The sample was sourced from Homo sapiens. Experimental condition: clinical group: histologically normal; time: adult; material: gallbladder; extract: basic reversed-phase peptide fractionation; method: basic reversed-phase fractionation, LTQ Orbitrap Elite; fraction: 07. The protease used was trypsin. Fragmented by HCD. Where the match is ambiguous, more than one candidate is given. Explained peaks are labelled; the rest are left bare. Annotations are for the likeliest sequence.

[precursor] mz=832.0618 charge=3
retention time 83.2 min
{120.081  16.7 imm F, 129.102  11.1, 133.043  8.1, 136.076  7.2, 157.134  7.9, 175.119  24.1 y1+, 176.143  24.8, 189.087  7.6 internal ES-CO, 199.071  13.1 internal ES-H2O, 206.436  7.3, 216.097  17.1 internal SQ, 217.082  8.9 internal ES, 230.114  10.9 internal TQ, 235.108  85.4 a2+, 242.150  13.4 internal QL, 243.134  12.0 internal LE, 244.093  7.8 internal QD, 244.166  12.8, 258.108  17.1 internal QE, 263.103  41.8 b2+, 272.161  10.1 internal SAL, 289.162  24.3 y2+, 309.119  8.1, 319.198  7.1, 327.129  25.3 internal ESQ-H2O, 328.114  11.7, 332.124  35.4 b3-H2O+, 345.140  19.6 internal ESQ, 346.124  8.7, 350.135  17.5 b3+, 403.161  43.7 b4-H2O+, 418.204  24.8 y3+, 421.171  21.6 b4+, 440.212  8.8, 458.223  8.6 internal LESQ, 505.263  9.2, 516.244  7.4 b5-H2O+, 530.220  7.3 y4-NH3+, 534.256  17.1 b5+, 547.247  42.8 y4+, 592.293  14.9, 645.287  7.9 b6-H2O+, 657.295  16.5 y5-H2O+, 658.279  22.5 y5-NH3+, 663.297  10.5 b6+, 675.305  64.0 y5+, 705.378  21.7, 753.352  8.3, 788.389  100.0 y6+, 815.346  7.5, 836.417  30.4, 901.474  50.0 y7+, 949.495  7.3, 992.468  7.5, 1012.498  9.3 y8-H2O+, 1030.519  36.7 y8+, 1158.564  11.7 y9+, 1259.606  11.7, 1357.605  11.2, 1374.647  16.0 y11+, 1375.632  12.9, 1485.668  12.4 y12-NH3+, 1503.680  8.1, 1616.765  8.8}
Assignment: DFSALESQLQDTQELLQEENR via the M+1 peak (confidence 0.70) / DFSALESQLQ[Deamidated]DTQELLQEENR (confidence 0.10) / DFSALESQ[Deamidated]LQDTQELLQEENR (confidence 0.10)
Protein: Myosin-9 (MYH9, P35579)
Protein positions: 1302-1322
Organism: Homo sapiens